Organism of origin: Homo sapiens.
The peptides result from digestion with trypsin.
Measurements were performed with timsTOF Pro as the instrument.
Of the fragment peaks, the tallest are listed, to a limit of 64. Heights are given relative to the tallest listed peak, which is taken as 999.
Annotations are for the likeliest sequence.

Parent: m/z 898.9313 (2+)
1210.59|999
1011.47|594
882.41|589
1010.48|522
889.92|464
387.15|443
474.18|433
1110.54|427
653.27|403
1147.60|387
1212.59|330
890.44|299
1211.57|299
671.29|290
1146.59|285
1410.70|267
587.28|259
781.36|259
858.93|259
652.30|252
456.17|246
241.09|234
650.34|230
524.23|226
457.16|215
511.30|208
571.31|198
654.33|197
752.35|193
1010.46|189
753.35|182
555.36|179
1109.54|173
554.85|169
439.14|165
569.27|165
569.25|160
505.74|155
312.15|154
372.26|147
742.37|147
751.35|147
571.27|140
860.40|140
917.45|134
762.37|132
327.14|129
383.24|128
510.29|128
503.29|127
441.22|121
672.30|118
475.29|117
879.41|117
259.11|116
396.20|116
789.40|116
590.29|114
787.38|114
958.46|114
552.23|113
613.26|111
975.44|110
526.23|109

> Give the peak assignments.
503.29 y4+, 650.34 y5+, 781.36 y6+, 882.41 y7+, 1010.48 y8+, 505.74 y8++, 1109.54 y9+, 1210.59 y10+, 1410.70 y12+, 387.15 b3+, 474.18 b4+, 587.28 b5+, 787.38 b7+, 1146.59 y10-CH4SO+, 456.17 b4-H2O+, 457.16 b4-NH3+, 569.25 b5-H2O+, 671.29 b6-NH3+, 889.92 precursor-H2O++

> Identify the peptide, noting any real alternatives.
QEESITVQTMM(+15.99)NTLR - 90%; or QEESITVQTM(+15.99)MNTLR - 10%

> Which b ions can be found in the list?
b3, b4, b5 and b7.

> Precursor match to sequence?
Error +2.0 ppm vs. calculated m/z 898.9295.

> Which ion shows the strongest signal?
Peak m/z 1210.59 -> y10+: the last 10 residues (TVQTMMNTLR), charge 1+.